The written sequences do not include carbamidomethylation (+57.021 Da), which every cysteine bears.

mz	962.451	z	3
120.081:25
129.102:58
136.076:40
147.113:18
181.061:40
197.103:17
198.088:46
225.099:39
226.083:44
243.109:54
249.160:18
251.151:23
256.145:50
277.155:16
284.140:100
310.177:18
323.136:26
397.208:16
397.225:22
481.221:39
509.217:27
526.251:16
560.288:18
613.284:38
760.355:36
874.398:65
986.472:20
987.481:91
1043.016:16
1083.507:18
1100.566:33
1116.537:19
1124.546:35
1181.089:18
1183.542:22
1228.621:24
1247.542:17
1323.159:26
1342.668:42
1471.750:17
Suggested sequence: [Gln->pyro-Glu]-QNPW[Oxidation]IYLNEEEKNQILNFSESYK, 90%
Mods: cyclisation to pyroglutamate on the N-terminus and oxidation on W4; Calculated mass: 2884.3556 Da; Matched intensity: 62%; Backbone bonds with an ion: 17 of 22
Explained peaks:
| m/z | ion |
|---|---|
| 120.081 | imm. F |
| 129.102 | y1-H2O+ |
| 136.076 | imm. Y |
| 147.113 | y1+ |
| 198.088 | a2+ |
| 226.083 | b2+ |
| 243.109 | internal-NQ |
| 249.160 | internal-IY-CO |
| 277.155 | internal-IY |
| 310.177 | y2+ |
| 323.136 | b3+ |
| 397.208 | y3+ |
| 526.251 | y4+ |
| 613.284 | y5+ |
| 760.355 | y6+ |
| 874.398 | y7+ |
| 986.472 | y16++ |
| 987.481 | y8+ |
| 1043.016 | y17++ |
| 1100.566 | y9+ |
| 1124.546 | y18++ |
| 1181.089 | y19++ |
| 1228.621 | y10+ |
| 1342.668 | y11+ |

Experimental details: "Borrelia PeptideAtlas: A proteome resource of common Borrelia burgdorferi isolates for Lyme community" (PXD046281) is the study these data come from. Source species: Borreliella burgdorferi.